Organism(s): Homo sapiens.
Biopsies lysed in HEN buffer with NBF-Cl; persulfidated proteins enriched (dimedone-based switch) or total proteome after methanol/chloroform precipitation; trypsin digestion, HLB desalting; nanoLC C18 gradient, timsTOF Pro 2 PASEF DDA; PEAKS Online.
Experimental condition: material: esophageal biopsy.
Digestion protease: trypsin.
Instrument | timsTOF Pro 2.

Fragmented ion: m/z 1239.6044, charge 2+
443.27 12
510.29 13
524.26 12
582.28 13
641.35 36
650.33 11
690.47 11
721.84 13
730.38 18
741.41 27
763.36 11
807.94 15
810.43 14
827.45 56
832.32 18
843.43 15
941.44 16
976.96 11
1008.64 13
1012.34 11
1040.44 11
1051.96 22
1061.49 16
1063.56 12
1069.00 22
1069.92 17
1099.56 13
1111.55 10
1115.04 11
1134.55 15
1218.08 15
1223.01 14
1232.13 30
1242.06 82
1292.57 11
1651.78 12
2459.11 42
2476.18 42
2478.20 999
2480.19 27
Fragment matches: y15 1651.78, y20++ 1069.00, b6 641.35, b8 +VS 827.45, parent 2478.20
Proposed sequence: LVEEGIVSPSDLDLVM(+15.99)SEGLGM(+15.99)R
Match confidence: 60%
Alternative assignments: anything else, 40%
Measured neutral mass: 2477.194 Da